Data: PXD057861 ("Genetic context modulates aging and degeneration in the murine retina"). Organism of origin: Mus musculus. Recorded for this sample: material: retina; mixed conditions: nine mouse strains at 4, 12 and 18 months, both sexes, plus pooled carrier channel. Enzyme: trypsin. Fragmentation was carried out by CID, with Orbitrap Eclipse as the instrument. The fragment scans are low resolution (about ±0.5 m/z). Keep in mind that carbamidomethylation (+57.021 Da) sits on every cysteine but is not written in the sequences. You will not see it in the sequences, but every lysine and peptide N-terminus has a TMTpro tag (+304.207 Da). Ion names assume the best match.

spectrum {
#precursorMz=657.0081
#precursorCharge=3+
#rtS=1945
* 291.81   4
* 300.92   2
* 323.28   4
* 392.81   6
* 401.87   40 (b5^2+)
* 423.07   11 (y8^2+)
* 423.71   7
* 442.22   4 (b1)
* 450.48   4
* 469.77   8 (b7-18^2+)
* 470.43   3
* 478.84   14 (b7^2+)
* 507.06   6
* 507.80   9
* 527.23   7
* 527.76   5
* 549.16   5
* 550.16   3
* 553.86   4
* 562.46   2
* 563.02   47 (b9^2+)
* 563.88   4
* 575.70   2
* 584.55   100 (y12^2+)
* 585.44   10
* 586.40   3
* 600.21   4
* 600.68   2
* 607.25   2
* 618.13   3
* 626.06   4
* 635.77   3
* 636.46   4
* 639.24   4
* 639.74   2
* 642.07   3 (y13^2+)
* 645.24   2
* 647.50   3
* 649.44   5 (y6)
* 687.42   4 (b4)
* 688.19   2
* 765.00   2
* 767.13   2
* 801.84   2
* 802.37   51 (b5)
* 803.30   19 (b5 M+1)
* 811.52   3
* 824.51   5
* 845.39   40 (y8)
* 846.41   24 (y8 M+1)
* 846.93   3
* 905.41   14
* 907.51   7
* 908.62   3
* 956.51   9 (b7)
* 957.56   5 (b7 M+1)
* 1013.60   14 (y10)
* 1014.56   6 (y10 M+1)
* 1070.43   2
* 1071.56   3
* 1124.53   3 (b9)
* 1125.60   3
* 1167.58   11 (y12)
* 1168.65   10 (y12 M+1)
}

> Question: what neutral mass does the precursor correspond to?
Neutral mass: 1968.002 Da; formula: (m/z − 1.00728) × 3.

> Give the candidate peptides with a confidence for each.
HSASDPGPAPVVNSSSR (99%)

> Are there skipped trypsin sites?
It has none.